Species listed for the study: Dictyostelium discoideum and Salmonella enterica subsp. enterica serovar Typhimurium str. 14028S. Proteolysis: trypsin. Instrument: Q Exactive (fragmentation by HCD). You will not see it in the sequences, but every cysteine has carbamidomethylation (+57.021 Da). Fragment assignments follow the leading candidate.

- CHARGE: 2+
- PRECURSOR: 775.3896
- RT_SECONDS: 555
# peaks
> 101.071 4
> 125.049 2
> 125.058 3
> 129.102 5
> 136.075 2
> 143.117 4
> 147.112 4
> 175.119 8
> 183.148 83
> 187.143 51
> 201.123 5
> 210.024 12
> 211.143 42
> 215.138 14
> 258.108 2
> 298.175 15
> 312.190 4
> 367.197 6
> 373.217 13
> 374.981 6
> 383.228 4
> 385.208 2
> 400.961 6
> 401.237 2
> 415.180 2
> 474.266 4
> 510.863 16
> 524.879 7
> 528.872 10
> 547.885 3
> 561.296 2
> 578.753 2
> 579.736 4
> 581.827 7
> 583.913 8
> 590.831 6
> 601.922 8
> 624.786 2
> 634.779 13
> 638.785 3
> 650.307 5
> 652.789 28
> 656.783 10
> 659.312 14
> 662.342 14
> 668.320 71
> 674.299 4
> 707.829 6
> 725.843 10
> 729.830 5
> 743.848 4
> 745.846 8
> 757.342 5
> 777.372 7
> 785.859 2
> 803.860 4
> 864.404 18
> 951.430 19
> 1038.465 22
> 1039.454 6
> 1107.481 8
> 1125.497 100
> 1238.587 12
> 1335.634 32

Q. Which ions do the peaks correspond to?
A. 175.119 [y1] | 373.217 [y3] | 474.266 [y4] | 561.296 [y5] | 662.342 [y6] | 777.372 [y7] | 864.404 [y8] | 951.430 [y9] | 1038.465 [y10] | 1125.497 [y11] | 1238.587 [y12] | 1335.634 [y13] | 668.320 [y13^2] | 215.138 [b2] | 312.190 [b3] | 1107.481 [y11-H2O] | 659.312 [y13-H2O^2] | 187.143 [a2] | 183.148 [IP-CO internal] | 201.123 [IS internal] | 211.143 [IP internal] | 298.175 [PIS internal] | 385.208 [PISS internal]

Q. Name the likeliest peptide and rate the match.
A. TIPISSSSDTSTPTR, 99%

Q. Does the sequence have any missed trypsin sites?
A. No, none.

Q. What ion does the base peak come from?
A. Peak at m/z 1125.497, assigned y11: the last 11 residues (SSSSDTSTPTR), charge 1+.